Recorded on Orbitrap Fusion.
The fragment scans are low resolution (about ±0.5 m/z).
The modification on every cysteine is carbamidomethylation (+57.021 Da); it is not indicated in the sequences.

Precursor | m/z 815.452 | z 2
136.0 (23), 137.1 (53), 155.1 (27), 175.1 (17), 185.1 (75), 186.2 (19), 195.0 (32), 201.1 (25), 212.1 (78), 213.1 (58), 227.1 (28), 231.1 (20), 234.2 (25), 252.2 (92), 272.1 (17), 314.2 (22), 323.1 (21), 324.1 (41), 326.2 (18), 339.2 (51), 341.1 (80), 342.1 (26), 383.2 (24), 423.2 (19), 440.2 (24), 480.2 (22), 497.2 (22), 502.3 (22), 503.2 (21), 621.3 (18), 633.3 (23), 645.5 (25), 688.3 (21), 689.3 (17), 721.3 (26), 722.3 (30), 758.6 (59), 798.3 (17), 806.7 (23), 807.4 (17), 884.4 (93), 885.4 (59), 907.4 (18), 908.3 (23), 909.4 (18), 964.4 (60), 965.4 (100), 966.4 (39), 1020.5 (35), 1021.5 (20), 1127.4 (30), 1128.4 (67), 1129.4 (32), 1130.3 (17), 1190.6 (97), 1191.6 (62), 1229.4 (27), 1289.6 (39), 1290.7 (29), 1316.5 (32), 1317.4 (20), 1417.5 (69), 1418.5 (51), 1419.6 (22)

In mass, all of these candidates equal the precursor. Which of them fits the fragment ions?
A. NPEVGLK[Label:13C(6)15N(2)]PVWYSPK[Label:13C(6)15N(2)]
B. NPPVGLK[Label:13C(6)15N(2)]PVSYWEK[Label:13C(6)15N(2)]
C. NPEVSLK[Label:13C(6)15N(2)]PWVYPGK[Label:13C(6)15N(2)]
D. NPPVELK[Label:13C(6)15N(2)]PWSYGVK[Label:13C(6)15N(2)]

A fits best. Count the b and y ions that match: 17 for A, 5 for B, 9 for C and 6 for D.

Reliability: 0.99
Peak assignments: 1190.6 (y10); 884.4 (y7); 252.2 (y2); 341.1 (b3); 212.1 (b2); 1191.6 (y10 M+1); 885.4 (y7 M+1); 758.6 (y13^2+); 137.1 (y1-H2O); 339.2 (y3); 324.1 (b3-NH3); 1289.6 (y11); 1020.5 (y8); 195.0 (b2-NH3); 1290.7 (y11 M+1); 155.1 (y1); 645.5 (y11^2+); 234.2 (y2-H2O); 440.2 (b4); 806.7 (parent-H2O^2+); 136.0 (imm(Y)); 497.2 (b5); 480.2 (b5-NH3); 502.3 (y4); 688.3 (y5); 323.1 (b3-H2O); 1021.5 (y8 M+1); 423.2 (b4-NH3); 807.4 (parent-NH3^2+)